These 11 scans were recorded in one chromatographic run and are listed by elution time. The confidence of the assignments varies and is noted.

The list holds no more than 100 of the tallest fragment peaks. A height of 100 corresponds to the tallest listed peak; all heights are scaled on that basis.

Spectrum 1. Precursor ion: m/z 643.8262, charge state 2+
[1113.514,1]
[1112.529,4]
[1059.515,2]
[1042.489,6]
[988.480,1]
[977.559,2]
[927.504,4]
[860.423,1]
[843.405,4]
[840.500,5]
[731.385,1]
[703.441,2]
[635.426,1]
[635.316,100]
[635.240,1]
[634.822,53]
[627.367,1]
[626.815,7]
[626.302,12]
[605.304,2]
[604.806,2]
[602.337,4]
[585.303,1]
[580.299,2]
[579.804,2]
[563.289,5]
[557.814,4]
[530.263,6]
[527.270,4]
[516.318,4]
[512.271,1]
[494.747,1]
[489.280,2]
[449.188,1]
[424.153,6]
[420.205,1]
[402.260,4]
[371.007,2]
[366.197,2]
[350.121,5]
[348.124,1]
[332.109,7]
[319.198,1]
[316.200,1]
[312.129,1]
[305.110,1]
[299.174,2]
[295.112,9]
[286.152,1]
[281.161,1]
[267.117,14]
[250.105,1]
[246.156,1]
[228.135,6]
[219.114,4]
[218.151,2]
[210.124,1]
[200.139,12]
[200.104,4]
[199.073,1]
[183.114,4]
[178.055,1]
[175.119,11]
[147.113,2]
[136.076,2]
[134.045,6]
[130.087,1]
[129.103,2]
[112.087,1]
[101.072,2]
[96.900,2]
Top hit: QVAQQ(+0.98)EAERAR (near certain, 98%)
Mods: deamidation on Q5; Precursor mass error: +0.3 ppm; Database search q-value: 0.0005
Assignments: 635.316 [p-NH3++] | 634.822 [p-H2O++] | 200.139 [a(2)] | 175.119 [y(1)] | 228.135 [b(2)] | 530.263 [y(9)++] | 1042.489 [y(9)-NH3] | 843.405 [y(7)-NH3] | 402.260 [y(3)] | 602.337 [y(5)] | 1112.529 [b(10)] | 200.104 [internal-AQ] | 299.174 [b(3)] | 1059.515 [y(9)] | 579.804 [y(10)++] | 101.072 [a(1)] | 366.197 [y(6)++] | 988.480 [y(8)] | 246.156 [y(2)] | 860.423 [y(7)] | 286.152 [internal-ER] | 731.385 [y(6)] | 585.303 [y(5)-NH3] | 112.087 [imm. R-NH3] | 281.161 [b(3)-H2O] | 494.747 [y(8)++] | 210.124 [b(2)-H2O]

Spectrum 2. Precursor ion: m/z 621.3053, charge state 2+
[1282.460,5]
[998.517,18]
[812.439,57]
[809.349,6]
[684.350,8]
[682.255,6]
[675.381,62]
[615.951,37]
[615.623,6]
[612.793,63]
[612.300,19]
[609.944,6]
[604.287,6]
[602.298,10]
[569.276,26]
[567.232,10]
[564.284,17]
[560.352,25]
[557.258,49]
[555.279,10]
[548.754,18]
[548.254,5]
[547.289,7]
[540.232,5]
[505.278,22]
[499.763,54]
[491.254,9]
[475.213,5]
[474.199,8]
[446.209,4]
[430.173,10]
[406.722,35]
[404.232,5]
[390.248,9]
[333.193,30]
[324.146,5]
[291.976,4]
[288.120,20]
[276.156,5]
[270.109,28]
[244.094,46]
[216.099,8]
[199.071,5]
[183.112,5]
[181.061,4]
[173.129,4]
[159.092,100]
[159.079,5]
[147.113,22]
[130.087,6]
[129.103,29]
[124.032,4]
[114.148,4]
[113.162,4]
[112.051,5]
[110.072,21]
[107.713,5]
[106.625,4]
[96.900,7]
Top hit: NEWHDAVSRK (near certain, 99%)
Mods: none; Precursor mass error: +0.9 ppm; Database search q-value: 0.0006
Assignments: 159.092 [imm. W] | 612.793 [p-NH3++] | 675.381 [y(6)] | 812.439 [y(7)] | 499.763 [y(8)++] | 244.094 [b(2)] | 406.722 [y(7)++] | 129.103 [y(1)-H2O] | 560.352 [y(5)] | 147.113 [y(1)] | 110.072 [imm. H] | 612.300 [p-H2O++] | 998.517 [y(8)] | 564.284 [y(9)++] | 567.232 [b(4)] | 430.173 [b(3)] | 555.279 [y(9)-H2O++] | 390.248 [y(3)] | 491.254 [y(8)-NH3++] | 216.099 [a(2)] | 130.087 [y(1)-NH3] | 682.255 [b(5)] | 548.254 [b(9)++] | 324.146 [internal-WH]

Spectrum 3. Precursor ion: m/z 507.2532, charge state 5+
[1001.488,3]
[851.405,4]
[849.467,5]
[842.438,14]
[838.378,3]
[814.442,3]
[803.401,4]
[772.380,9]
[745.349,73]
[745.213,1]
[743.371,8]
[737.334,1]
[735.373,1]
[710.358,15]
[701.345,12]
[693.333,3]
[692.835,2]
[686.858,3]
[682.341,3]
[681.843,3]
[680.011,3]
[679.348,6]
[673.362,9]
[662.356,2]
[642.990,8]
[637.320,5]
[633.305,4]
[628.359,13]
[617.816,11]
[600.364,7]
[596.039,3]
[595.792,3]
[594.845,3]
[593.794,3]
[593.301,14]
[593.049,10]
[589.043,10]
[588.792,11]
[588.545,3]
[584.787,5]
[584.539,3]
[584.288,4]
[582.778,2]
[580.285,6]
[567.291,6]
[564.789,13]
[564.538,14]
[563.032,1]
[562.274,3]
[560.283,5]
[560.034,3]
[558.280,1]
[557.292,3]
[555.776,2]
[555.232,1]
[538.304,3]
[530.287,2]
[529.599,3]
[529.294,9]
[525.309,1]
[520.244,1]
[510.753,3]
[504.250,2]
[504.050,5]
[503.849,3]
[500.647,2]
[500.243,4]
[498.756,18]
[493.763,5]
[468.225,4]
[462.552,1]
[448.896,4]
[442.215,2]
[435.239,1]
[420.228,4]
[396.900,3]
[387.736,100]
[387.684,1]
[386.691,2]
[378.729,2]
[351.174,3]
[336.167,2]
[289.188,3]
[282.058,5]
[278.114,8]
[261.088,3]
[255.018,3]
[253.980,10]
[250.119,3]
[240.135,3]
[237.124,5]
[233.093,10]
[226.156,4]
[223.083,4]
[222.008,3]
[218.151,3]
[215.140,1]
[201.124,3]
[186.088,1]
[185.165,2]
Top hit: YNAEKPKN(+0.98)AIHTYTQAGSHMAAK (very likely, 90%)
Mods: deamidation on N8; Precursor mass error: +2.7 ppm
Assignments: 701.345 [y(7)] | 772.380 [y(8)] | 278.114 [b(2)] | 642.990 [y(18)+++] | 504.050 [p-NH3^5 isotope] | 633.305 [y(12)++] | 851.405 [y(16)++] | 420.228 [y(4)] | 468.225 [y(13)+++] | 261.088 [b(2)-NH3] | 1001.488 [y(10)] | 529.599 [y(15)+++] | 557.292 [y(5)] | 351.174 [y(7)++] | 289.188 [y(3)] | 218.151 [y(2)] | 250.119 [a(2)] | 201.124 [y(2)-NH3] | 503.849 [p-NH3^5] | 386.691 [y(8)++] | 504.250 [p-NH3^5 2nd isotope] | 582.778 [y(11)++]

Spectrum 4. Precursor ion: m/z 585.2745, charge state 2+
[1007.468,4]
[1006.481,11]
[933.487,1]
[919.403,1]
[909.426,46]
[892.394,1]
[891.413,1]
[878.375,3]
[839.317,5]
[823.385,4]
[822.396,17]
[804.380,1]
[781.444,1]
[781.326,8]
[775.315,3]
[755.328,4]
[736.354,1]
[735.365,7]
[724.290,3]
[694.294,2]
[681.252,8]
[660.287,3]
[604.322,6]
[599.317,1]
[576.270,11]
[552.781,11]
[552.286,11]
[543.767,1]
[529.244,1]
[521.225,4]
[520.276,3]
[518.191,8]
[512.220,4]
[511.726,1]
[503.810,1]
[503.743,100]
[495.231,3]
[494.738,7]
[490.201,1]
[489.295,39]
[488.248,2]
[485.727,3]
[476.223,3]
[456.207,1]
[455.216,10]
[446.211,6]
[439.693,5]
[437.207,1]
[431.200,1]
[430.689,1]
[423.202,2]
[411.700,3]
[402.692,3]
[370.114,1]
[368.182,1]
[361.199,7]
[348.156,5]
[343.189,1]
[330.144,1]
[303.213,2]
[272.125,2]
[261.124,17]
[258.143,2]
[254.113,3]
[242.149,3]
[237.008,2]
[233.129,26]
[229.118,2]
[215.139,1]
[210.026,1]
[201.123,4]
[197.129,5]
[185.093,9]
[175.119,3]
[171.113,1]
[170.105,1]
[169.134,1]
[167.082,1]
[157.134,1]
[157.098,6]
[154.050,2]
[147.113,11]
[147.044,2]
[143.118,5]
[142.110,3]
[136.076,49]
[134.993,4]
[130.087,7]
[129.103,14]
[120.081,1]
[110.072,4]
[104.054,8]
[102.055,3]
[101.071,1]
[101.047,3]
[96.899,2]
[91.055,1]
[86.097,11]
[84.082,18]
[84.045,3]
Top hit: YPSSMDWRK (near certain, 99%)
Mods: none; Precursor mass error: +0.8 ppm; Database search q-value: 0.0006
Assignments: 503.743 [y(8)++] | 136.076 [imm. Y] | 909.426 [y(7)] | 489.295 [y(3)] | 233.129 [a(2)] | 84.082 [imm. K-NH3] | 822.396 [y(6)] | 261.124 [b(2)] | 129.103 [y(1)-H2O] | 576.270 [p-H2O++] | 147.113 [y(1)] | 1006.481 [y(8)] | 455.216 [y(7)++] | 185.093 [internal-PS] | 104.054 [imm. M] | 681.252 [b(6)] | 518.191 [internal-PSSMD] | 735.365 [y(5)] | 130.087 [y(1)-NH3] | 494.738 [y(8)-H2O++] | 604.322 [y(4)] | 157.098 [internal-PS-CO] | 446.211 [y(7)-H2O++] | 348.156 [b(3)] | 512.220 [b(8)++] | 402.692 [y(6)-H2O++] | 254.113 [internal-PSS-H2O] | 411.700 [y(6)++] | 495.231 [y(8)-NH3++] | 303.213 [y(2)] | 272.125 [internal-PSS] | 804.380 [y(6)-H2O] | 330.144 [b(3)-H2O] | 892.394 [y(7)-NH3] | 891.413 [y(7)-H2O] | 343.189 [internal-WR] | 167.082 [internal-PS-H2O] | 368.182 [y(5)++]

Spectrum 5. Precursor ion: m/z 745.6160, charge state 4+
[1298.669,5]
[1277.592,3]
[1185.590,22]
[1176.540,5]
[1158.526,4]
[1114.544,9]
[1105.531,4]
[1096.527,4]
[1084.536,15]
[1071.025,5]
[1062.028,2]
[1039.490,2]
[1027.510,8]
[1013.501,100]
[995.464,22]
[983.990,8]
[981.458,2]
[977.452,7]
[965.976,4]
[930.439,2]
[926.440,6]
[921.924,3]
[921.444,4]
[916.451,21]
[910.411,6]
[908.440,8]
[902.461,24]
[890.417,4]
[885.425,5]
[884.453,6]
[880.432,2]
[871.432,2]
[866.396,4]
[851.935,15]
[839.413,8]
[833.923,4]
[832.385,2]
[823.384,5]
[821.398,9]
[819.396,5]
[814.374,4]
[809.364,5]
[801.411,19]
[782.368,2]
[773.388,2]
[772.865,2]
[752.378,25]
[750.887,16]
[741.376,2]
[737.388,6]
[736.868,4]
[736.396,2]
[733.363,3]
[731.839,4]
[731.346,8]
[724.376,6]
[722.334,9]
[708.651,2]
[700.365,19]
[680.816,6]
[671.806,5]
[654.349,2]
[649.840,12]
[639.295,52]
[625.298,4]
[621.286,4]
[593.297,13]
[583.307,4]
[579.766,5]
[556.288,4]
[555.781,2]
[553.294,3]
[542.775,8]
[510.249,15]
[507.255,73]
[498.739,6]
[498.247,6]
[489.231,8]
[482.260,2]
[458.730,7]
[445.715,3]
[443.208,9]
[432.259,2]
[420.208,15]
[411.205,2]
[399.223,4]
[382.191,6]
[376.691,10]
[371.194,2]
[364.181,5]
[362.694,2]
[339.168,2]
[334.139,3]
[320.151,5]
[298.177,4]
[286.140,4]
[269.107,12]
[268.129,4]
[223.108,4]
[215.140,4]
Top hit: HMLQEISSSYTTTTTITAPPSGNEREK (near certain, 99%)
Mods: none; Precursor mass error: +1.9 ppm; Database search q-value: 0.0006
Assignments: 1013.501 [y(9)] | 507.255 [y(9)++] | 639.295 [b(5)] | 752.378 [b(6)] | 902.461 [y(17)++] | 995.464 [b(9)-H2O] | 1185.590 [y(11)] | 916.451 [y(8)] | 700.365 [y(13)++] | 801.411 [y(15)++] | 750.887 [y(14)++] | 851.935 [y(16)++] | 1084.536 [y(10)] | 510.249 [b(4)] | 420.208 [b(7)++] | 593.297 [y(11)++] | 649.840 [y(12)++] | 269.107 [b(2)] | 376.691 [b(6)++] | 1114.544 [y(21)++] | 821.398 [b(7)-H2O] | 542.775 [y(10)++] | 908.440 [b(8)-H2O] | 731.346 [b(13)-H2O++] | 839.413 [b(7)] | 1027.510 [y(19)++] | 458.730 [y(8)++] | 680.816 [b(12)-H2O++] | 382.191 [b(3)] | 498.739 [y(9)-NH3++] | 498.247 [y(9)-H2O++] | 926.440 [b(8)] | 1298.669 [y(12)] | 1176.540 [b(10)] | 320.151 [b(5)++] | 1071.025 [y(20)++] | 364.181 [b(3)-H2O] | 819.396 [y(7)] | 579.766 [b(10)-H2O++] | 1105.531 [y(21)-H2O++] | 215.140 [internal-TI] | 731.839 [b(13)-NH3++] | 1158.526 [b(10)-H2O] | 621.286 [b(5)-H2O] | 1277.592 [b(11)] | 339.168 [internal-PPSG] | 411.205 [b(7)-H2O++] | 832.385 [b(15)-H2O++] | 1062.028 [y(20)-H2O++] | 432.259 [y(3)] | 371.194 [internal-LQE]

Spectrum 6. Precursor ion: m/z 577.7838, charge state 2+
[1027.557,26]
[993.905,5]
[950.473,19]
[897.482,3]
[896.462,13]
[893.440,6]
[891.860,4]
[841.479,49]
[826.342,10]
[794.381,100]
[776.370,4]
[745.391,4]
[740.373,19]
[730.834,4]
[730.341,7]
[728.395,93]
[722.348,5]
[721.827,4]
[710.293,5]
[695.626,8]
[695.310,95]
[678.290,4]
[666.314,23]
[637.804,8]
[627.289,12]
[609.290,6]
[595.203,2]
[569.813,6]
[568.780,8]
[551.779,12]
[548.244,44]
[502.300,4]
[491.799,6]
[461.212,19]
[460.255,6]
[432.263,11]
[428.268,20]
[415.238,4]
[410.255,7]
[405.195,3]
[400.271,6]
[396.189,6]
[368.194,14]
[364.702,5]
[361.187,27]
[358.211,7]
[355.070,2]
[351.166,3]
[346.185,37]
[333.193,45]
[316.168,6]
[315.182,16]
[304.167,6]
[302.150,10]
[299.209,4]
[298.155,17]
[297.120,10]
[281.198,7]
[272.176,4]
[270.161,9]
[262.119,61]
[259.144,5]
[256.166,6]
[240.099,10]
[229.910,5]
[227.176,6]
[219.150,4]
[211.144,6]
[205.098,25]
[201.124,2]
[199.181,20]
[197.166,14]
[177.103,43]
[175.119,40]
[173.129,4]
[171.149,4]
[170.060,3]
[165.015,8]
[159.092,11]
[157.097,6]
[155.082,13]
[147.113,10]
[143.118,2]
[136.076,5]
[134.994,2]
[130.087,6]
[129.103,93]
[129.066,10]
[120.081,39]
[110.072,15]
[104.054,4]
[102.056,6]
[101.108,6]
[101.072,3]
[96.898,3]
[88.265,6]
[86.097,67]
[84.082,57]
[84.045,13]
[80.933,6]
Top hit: GFGVVFSN(+0.98)GNR (near certain, 98%)
Mods: deamidation on N8; Precursor mass error: +1.2 ppm; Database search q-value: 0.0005
Assignments: 794.381 [y(7)] | 695.310 [y(6)] | 262.119 [b(3)] | 333.193 [a(4)] | 548.244 [y(5)] | 177.103 [a(2)] | 175.119 [y(1)] | 120.081 [imm. F] | 346.185 [y(3)] | 361.187 [b(4)] | 205.098 [b(2)] | 950.473 [y(9)] | 461.212 [y(4)] | 432.263 [a(5)] | 568.780 [p-H2O++] | 256.166 [internal-GVV] | 460.255 [b(5)] | 304.167 [internal-FGV] | 776.370 [y(7)-H2O] | 678.290 [y(6)-NH3]

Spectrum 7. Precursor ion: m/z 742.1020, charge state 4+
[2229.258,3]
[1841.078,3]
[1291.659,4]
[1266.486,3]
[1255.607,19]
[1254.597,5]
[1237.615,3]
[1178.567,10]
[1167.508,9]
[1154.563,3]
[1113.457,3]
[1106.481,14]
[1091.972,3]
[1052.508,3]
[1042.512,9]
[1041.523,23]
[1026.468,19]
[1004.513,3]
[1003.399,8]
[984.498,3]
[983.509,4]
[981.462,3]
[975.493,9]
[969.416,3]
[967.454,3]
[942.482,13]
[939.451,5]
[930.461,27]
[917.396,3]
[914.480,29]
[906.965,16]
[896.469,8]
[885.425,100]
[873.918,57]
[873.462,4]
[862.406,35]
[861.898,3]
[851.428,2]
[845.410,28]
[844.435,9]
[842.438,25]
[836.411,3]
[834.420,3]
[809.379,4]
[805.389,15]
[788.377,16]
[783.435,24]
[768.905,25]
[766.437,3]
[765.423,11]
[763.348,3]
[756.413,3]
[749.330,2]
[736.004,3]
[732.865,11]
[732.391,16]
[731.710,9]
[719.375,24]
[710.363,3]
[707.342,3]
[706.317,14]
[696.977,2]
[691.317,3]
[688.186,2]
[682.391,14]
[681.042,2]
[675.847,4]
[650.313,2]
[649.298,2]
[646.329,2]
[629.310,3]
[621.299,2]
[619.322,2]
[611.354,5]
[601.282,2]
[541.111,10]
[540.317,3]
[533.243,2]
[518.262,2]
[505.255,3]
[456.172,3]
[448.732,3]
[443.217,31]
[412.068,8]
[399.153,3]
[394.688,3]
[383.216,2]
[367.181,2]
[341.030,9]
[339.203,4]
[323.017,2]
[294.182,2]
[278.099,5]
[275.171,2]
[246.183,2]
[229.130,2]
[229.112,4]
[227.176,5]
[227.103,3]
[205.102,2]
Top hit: unassigned

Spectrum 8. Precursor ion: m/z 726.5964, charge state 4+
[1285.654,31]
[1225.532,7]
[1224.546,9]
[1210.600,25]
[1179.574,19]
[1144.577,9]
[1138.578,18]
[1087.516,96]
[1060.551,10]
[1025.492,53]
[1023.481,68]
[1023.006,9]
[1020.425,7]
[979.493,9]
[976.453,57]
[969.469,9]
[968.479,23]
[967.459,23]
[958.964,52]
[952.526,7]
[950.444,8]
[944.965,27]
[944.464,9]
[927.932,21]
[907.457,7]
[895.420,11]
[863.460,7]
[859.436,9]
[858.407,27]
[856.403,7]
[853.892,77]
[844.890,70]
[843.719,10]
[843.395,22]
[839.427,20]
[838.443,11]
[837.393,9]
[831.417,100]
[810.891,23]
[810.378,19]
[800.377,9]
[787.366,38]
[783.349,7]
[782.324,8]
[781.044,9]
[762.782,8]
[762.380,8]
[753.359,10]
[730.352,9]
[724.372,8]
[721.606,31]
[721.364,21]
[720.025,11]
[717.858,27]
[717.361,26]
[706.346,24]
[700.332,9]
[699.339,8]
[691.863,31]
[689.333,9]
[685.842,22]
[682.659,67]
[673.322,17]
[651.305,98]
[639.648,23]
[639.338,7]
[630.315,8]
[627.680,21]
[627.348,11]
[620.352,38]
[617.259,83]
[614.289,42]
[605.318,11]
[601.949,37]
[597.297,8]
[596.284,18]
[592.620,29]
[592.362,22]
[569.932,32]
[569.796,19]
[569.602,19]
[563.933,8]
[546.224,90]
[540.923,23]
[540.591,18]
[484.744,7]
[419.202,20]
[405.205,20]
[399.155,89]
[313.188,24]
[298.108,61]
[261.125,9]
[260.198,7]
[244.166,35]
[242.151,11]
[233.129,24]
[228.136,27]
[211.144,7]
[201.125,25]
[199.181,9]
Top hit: GYRHWHADLRPDDSPLEAGLAFTC(+47.98)K (very likely, 90%)
Mods: trioxidation on C24; Precursor mass error: +3.7 ppm
Assignments: 1087.516 [b(19)++] | 546.224 [y(4)] | 399.155 [y(3)] | 617.259 [y(5)] | 853.892 [b(14)++] | 844.890 [b(14)-H2O++] | 1023.481 [b(17)++] | 682.659 [b(17)+++] | 298.108 [y(2)] | 958.964 [b(16)++] | 787.366 [y(7)] | 601.949 [b(15)+++] | 569.932 [b(14)+++ isotope] | 858.407 [y(8)] | 313.188 [internal-AGLA] | 706.346 [b(18)+++] | 639.648 [b(16)+++] | 540.923 [b(13)+++ isotope] | 419.202 [b(6)++] | 810.378 [b(13)++] | 569.602 [b(14)+++] | 1179.574 [b(21)++] | 540.591 [b(13)+++] | 242.151 [internal-AGL] | 837.393 [b(6)] | 700.332 [b(5)] | 730.352 [y(6)] | 950.444 [b(16)-NH3++] | 211.144 [internal-PL]

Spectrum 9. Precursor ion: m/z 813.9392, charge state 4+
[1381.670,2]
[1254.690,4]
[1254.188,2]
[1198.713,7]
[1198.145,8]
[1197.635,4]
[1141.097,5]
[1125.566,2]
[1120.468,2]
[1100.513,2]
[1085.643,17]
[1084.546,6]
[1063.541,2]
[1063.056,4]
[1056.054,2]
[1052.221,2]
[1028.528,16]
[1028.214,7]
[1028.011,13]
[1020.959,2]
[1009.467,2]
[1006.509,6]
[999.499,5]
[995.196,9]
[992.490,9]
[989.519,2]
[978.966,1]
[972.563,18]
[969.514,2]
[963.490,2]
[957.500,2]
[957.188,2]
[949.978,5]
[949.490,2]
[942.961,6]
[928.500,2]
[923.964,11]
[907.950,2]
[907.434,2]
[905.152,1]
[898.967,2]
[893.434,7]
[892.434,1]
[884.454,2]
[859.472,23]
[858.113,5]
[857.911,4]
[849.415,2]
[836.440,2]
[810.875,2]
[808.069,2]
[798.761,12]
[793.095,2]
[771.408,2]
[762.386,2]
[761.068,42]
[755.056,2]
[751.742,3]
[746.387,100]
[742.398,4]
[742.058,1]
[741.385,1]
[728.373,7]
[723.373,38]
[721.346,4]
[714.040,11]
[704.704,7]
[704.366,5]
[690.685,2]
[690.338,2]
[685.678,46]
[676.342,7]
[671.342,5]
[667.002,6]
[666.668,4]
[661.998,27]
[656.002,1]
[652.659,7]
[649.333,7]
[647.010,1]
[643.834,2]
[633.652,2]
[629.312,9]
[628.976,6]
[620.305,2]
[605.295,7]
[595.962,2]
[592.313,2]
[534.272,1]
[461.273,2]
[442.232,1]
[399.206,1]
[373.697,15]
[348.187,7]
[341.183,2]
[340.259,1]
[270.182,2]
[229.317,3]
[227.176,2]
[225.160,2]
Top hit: VAVN(+0.98)GVHLHYQRVGEGEHAILLLPGMLGSGK (very likely, 95%)
Mods: deamidation on N4; Precursor mass error: +1.2 ppm; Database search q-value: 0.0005
Assignments: 746.387 [y(8)] | 685.678 [b(19)+++] | 761.068 [b(21)+++] | 723.373 [b(20)+++] | 661.998 [b(18)+++] | 859.472 [y(9)] | 972.563 [y(10)] | 1085.643 [y(11)] | 373.697 [y(8)++] | 1028.011 [b(19)++] | 798.761 [b(22)+++] | 923.964 [b(17)++] | 995.196 [y(28)+++] | 992.490 [b(18)++] | 1198.145 [b(22)++ isotope] | 649.333 [y(7)] | 728.373 [y(8)-H2O] | 348.187 [y(4)] | 1028.214 [y(29)+++] | 1084.546 [b(20)++] | 1141.097 [b(21)++] | 1197.635 [b(22)++] | 1254.690 [b(23)++ isotope] | 1254.188 [b(23)++] | 461.273 [y(5)] | 227.176 [internal-IL] | 592.313 [y(6)] | 270.182 [b(3)] | 928.500 [b(9)] | 771.408 [y(29)++++] | 442.232 [b(5)] | 340.259 [internal-ILL] | 399.206 [internal-LPGM]

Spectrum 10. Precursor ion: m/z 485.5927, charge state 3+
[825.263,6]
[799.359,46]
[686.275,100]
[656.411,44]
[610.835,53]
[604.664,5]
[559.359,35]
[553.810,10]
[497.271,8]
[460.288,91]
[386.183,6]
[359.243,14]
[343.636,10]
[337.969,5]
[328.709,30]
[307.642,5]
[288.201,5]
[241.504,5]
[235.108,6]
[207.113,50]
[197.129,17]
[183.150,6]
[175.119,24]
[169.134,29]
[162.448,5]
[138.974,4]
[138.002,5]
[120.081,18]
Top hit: SFNISDIPVTAIR with a sodium ion in place of a proton (+21.982 Da); the site is not settled (very likely, 90%)
Assignments: 686.275 [b(6)] | 460.288 [y(4)] | 610.835 [y(11)++] | 207.113 [a(2)] | 799.359 [b(7)] | 656.411 [y(6)] | 559.359 [y(5)] | 328.709 [y(6)++] | 169.134 [internal-PV-CO] | 175.119 [y(1)] | 120.081 [imm. F] | 197.129 [internal-PV] | 359.243 [y(3)] | 553.810 [y(10)++] | 497.271 [y(9)++] | 235.108 [b(2)] | 288.201 [y(2)]

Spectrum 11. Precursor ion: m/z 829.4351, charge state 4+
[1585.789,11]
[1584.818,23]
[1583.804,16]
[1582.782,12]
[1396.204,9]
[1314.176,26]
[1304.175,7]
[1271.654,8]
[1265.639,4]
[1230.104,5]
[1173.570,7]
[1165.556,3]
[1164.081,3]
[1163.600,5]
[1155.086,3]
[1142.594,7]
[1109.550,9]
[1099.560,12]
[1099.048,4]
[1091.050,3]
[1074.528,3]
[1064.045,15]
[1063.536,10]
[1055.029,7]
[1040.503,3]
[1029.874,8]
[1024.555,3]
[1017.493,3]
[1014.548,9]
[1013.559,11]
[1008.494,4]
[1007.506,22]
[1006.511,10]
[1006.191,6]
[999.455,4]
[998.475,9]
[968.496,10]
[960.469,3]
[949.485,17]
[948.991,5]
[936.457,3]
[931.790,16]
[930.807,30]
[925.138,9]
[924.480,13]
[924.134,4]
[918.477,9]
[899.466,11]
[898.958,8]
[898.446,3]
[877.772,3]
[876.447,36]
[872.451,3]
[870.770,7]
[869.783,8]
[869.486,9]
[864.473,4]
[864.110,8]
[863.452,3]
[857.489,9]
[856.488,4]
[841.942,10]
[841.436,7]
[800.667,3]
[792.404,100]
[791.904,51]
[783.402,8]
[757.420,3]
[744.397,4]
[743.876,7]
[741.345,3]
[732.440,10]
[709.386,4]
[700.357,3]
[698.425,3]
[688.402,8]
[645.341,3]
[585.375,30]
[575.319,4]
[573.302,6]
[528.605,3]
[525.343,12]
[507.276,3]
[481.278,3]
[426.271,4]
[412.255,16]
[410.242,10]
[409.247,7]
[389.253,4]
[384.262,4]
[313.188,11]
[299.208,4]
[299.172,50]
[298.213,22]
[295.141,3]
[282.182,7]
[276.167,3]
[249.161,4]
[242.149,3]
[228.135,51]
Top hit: VQALIYPALQALDTNVPSQQEGSHFPVLTR with a sodium ion in place of a proton (+21.982 Da) (unlocalised) (very likely, 90%)
Assignments: 791.904 [y(14)++] | 228.135 [b(2)] | 299.172 [b(3)] | 876.447 [y(24)+++] | 585.375 [y(5)] | 930.807 [y(25)+++] | 1314.176 [y(24)++] | 298.213 [internal-ALI] | 412.255 [b(4)] | 1582.782 [y(14)] | 525.343 [b(5)] | 1013.559 [y(9)] | 313.188 [internal-QAL] | 732.440 [y(6)] | 968.496 [y(26)+++] | 841.942 [y(15)++ isotope] | 410.242 [internal-PALQ] | 1109.550 [y(20)++] | 869.486 [y(7)] | 783.402 [y(14)-NH3++] | 1029.874 [y(28)+++] | 688.402 [b(6)] | 841.436 [y(15)++] | 1173.570 [y(21)++] | 282.182 [internal-PAL] | 1142.594 [y(10)] | 1006.191 [y(27)+++] | 1230.104 [y(22)++] | 948.991 [y(17)++] | 426.271 [internal-QALI] | 1008.494 [y(18)-H2O++] | 856.488 [b(8)] | 389.253 [y(3)] | 384.262 [a(4)] | 1265.639 [y(23)++] | 481.278 [internal-PALQA] | 1017.493 [y(18)++] | 276.167 [y(2)] | 242.149 [internal-LQ] | 507.276 [y(9)++] | 898.446 [y(16)++]

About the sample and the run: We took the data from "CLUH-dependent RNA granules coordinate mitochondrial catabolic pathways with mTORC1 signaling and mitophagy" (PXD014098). The sample derives from Mus musculus. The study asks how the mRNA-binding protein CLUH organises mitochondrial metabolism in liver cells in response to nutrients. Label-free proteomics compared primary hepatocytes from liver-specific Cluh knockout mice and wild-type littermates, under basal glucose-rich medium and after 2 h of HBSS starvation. Sample conditions: material: primary hepatocytes; genotype: liver-specific Cluh knockout. For digestion, trypsin was used. Mass spectrometer: Q Exactive. Fragmentation method: HCD.